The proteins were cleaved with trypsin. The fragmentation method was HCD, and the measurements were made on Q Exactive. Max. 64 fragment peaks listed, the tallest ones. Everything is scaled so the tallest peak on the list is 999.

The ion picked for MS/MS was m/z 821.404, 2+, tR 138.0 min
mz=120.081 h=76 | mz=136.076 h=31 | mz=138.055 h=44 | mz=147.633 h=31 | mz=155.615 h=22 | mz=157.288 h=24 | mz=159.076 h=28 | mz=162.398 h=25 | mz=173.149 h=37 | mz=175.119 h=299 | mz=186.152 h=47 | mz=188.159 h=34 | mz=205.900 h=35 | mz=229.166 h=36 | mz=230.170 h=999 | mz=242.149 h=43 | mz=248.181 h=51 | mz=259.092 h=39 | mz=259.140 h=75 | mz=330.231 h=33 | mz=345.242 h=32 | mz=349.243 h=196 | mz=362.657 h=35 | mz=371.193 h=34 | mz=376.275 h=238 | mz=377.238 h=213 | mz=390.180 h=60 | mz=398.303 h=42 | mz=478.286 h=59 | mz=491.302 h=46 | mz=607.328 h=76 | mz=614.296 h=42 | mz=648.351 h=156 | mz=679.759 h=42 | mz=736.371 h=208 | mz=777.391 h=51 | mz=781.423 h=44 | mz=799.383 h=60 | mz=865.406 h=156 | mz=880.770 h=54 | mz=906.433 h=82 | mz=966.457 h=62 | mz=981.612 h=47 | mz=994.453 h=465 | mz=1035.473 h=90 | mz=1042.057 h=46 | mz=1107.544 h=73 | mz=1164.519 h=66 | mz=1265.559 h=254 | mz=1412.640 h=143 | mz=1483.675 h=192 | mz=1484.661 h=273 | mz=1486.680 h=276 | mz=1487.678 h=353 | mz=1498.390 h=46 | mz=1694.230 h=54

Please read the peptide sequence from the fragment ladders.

The precursor is at m/z 821.404, its charge is 2+, and its neutral mass is 1640.793 Da.

y series read C-terminus first; origin at water plus a proton (19.018):
y1 175.119: +156.101 = R
y ion 648.351: +473.232 = a gap (residues unknown)
y ion 777.391: +129.040 = E
y ion 906.433: +129.042 = E
y ion 1035.473: +129.040 = E
y ion 1164.519: +129.046 = E
y ion 1265.559: +101.040 = T
Last y -> MH+ (whole peptide): 376.24 = F with the terminal +229.16

b series, reading in from the N-terminus, initial value a proton (1.007):
b1 377.238: +376.231 = F with the terminal +229.16
b2 478.286: +101.048 = T
b3 607.328: +129.042 = E
b4 736.371: +129.043 = E
b5 865.406: +129.035 = E
b6 994.453: +129.047 = E
b7 1107.544: +113.091 = L/I

Across the two ladders, b 1107.544 to the complement of y 175.119: 360.14 = a gap (residues unknown)

Sequence with mass gaps: [TMT6plex]-FTEEEEL<gap 360.14>R. L stands for leucine or isoleucine, which have the same mass.

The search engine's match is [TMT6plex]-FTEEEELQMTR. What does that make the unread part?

360.14 Da is QMT, whose residues add up to 360.147.
Peptide mass: 1640.792 Da (calculated).

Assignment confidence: 99%
Peaks accounted for: 175.119 y1; 648.351 y5; 777.391 y6; 906.433 y7; 1035.473 y8; 1164.519 y9; 1265.559 y10; 377.238 b1; 478.286 b2; 607.328 b3; 736.371 b4; 865.406 b5; 994.453 b6; 1107.544 b7; 259.140 y2-NH3; 390.180 y3-NH3; 349.243 a1; 966.457 a6; 242.149 internal LQ; 259.092 internal EE; 371.193 internal ELQ; 120.081 F immonium; 230.170 cleaved tag